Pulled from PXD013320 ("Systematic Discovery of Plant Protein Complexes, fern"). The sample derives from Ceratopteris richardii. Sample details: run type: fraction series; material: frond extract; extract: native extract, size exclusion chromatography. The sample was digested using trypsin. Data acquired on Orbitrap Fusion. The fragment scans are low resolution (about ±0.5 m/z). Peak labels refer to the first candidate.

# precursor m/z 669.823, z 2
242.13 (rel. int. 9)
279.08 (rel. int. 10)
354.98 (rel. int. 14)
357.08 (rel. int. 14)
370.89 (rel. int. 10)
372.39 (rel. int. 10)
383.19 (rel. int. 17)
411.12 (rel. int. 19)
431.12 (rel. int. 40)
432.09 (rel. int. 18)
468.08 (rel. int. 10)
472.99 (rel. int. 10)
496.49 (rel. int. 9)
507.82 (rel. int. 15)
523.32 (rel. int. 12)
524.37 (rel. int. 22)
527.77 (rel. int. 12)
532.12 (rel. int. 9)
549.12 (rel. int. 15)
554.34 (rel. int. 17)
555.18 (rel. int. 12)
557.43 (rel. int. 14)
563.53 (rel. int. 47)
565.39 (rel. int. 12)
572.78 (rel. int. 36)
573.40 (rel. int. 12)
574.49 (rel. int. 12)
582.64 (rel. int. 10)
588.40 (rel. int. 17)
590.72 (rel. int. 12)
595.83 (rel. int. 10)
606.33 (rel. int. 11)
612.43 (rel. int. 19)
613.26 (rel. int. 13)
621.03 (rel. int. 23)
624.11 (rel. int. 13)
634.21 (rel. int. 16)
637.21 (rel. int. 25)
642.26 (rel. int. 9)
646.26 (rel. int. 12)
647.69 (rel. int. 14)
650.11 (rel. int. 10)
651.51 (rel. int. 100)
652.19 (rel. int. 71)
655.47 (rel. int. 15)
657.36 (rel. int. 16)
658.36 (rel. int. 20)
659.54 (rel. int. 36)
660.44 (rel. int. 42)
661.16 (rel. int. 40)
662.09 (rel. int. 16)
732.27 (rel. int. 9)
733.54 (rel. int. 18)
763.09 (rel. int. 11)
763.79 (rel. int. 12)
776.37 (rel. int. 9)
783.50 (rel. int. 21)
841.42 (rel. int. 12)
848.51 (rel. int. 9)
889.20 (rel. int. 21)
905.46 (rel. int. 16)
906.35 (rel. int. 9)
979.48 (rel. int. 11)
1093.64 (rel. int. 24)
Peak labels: {"563.53": "y5", "733.54": "y7 +AV", "848.51": "y8 +D", "905.46": "y9 +G", "1093.64": "y11 +ST", "606.33": "b7", "776.37": "b9 +AV", "588.40": "b7-H2O", "660.44": "precursor-H2O++", "906.35": "y9 iso1"}
Proposed sequence: ASSSTGDAVTEVSK (confidence 0.99)
Modifications: none
Intensity explained: 17%
Backbone bonds with an ion: 5 of 13
Organism: Ceratopteris richardii
Stretches of unproven order: A1-S3, S4-T5, A8-V9, T10-K14